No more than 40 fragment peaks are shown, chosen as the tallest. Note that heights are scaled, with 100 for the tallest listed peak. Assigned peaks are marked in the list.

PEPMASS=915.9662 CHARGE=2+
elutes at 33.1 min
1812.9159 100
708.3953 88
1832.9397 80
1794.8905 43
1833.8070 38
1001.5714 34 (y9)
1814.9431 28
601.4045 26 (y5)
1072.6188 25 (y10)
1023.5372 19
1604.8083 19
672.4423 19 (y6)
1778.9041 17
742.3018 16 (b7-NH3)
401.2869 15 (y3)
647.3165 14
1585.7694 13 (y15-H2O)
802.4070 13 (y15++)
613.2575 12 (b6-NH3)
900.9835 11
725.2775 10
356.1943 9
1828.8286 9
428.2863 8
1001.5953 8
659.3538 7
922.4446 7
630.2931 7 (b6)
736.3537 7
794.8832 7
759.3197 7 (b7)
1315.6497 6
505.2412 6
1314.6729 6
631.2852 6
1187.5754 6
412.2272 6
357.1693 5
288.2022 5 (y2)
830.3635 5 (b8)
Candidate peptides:
1. QVSSNNEASNQASLLLR (confidence 99%)
Modified residues: none; Calculated monoisotopic mass: 1829.9232 Da; Precursor error: -2.9 ppm; Intensity explained: 26%; Backbone bonds with an ion: 8 of 16; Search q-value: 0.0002; Protein match: Lipoprotein (CCNA_00169, A0A0H3C5B8); Observed mass: 1829.918 Da

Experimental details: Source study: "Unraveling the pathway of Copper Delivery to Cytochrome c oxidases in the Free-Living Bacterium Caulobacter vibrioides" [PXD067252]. Sampled organism(s): Caulobacter vibrioides NA1000. Experimental condition: strain: NA1000; material: whole cells. Protease used: trypsin. Analysis was carried out on timsTOF Pro.